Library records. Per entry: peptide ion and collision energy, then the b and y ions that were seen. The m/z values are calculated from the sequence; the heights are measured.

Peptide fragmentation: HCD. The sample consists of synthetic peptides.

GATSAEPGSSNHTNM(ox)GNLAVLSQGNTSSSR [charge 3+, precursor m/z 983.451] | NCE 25
129.07 9 b2
175.12 13 y1
230.11 51 b3
262.15 17 y2
317.15 21 b4
349.18 31 y3
388.18 90 b5
418.70 4 y8++
436.22 40 y4
462.21 12 y9++
517.23 241 b6
518.75 16 y10++
537.26 36 y5
568.29 19 y11++
603.81 11 y12++
614.28 13 b7
651.31 37 y6
660.35 12 y13++
671.30 8 b8
708.33 249 y7
717.37 11 y14++
729.80 11 b15++
758.33 19 b9
815.33 48 b17++
836.39 131 y8
845.36 6 b10
871.87 135 b18++
876.42 8 y17++
907.39 177 b19++
923.42 455 y9
956.93 193 b20++
995.47 35 y19++
1013.47 107 b21++
1036.50 401 y10
1052.50 11 y20++
1056.98 43 b22++
1096.01 28 y21++
1121.01 29 b23++
1135.57 201 y11
1139.53 28 y22++
1149.52 12 b24++
1168.04 31 y23++
1197.51 3 b13
1206.61 141 y12
1216.56 999 y24++
1257.07 10 b26++
1281.09 140 y25++
1300.59 5 b27++
1311.56 5 b14
1316.60 65 y26++
1319.69 26 y13
1360.12 46 y27++
1410.64 8 y28++
1433.73 9 y14
1458.59 5 b15
1490.76 10 y15
1629.66 4 b17
1742.74 8 b18
1813.78 8 b19
1852.88 4 y18

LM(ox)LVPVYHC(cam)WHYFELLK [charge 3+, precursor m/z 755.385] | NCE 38
147.11 222 y1
260.20 144 y2
261.13 999 b2
373.28 77 y3
374.21 352 b3
473.28 13 b4
502.32 66 y4
649.39 49 y5
716.85 67 y10++
798.38 46 y11++
812.46 79 y6
896.44 72 y13++
949.51 72 y7
1135.59 74 y8
1295.62 74 y9
1432.68 25 y10

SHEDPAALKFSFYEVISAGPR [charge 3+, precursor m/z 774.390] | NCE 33
175.12 181 y1
225.10 999 b2
272.17 85 y2
329.19 57 y3
354.14 325 b3
400.23 99 y4
469.17 486 b4
487.26 312 y5
548.77 59 b10++
600.35 388 y6
637.26 171 b6
699.41 358 y7
708.29 334 b7
750.90 105 y13++
821.38 391 b8
828.46 491 y8
927.00 122 y17++
949.47 63 b9
991.52 605 y9
1049.04 45 y19++
1138.59 250 y10
1225.62 682 y11
1330.64 37 b12
1372.69 600 y12
1500.78 160 y13

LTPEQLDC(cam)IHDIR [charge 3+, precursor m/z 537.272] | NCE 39
175.12 211 y1
215.14 145 b2
270.65 86 y4++
288.20 999 y2
403.23 138 y3
407.21 55 y6++
464.72 26 y7++
521.26 24 y8++
540.29 305 y4
653.37 108 y5
813.40 208 y6
928.43 263 y7
1041.51 216 y8
1169.57 50 y9
1298.62 22 y10

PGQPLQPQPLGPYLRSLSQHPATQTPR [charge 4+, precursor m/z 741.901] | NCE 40
155.08 442 b2
175.12 469 y1
272.17 185 y2
283.14 999 b3
373.22 92 y3
380.19 205 b4
385.71 213 y7++
493.28 175 b5
501.28 77 y4
602.33 278 y5
618.33 44 y11++
621.34 184 b6
673.36 229 y6
707.05 81 y19+++
770.42 963 y7
907.47 94 y8
926.49 167 y16++
943.50 51 b9
955.01 253 y17++
956.51 95 y26+++
1011.55 87 y18++
1060.07 680 y19++
1122.57 59 y10
1172.63 264 y21++
1322.68 92 y12

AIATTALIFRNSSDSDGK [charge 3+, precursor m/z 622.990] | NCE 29
147.11 20 y1
185.13 189 b2
204.13 93 y2
256.17 43 b3
319.16 14 y3
357.21 15 b4
406.19 50 y4
458.26 14 b5
483.22 4 y9++
521.22 6 y5
529.30 4 b6
556.75 29 y10++
608.25 8 y6
613.29 51 y11++
669.84 80 y12++
695.28 5 y7
705.35 127 y13++
755.88 198 y14++
806.40 298 y15++
809.33 9 y8
841.92 999 y16++
898.46 11 y17++
965.43 8 y9
1112.50 32 y10
1225.58 16 y11
1338.66 9 y12
1409.70 8 y13

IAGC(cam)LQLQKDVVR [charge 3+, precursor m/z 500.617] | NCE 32
175.12 98 y1
185.13 206 b2
242.15 57 b3
274.19 29 y2
308.69 9 y5++
373.26 87 y3
402.18 40 b4
429.26 20 y7++
488.28 85 y4
493.29 64 y8++
549.84 134 y9++
616.38 87 y5
629.85 105 y10++
643.32 32 b6
658.36 904 y11++
693.88 999 y12++
744.44 135 y6
857.52 128 y7
985.58 91 y8
1098.66 35 y9

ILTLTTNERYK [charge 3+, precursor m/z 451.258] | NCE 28
147.11 22 y1
227.18 168 b2
233.64 3 y3++
310.18 13 y2
328.22 18 b3
355.19 6 y5++
405.71 35 y6++
456.23 294 y7++
466.28 38 y3
512.77 233 y8++
563.30 999 y9++
595.32 29 y4
619.84 407 y10++
709.36 88 y5
810.41 181 y6
911.46 427 y7
1024.54 57 y8
1125.59 5 y9

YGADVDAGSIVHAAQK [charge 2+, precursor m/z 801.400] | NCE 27
147.11 113 y1
221.09 173 b2
275.17 99 y2
292.13 119 b3
346.21 143 y3
407.16 461 b4
417.25 206 y4
491.28 26 y10++
506.22 220 b5
548.79 58 y11++
554.30 315 y5
598.33 163 y12++
621.25 238 b6
653.37 268 y6
655.84 200 y13++
691.36 215 y14++
692.29 110 b7
719.87 228 y15++
728.35 67 b15++
749.31 54 b8
766.46 127 y7
836.34 30 b9
853.49 190 y8
910.51 645 y9
949.43 49 b10
981.55 512 y10
1048.49 61 b11
1096.57 999 y11
1185.55 119 b12
1195.64 192 y12
1256.59 106 b13
1310.67 112 y13
1327.63 95 b14
1455.69 41 b15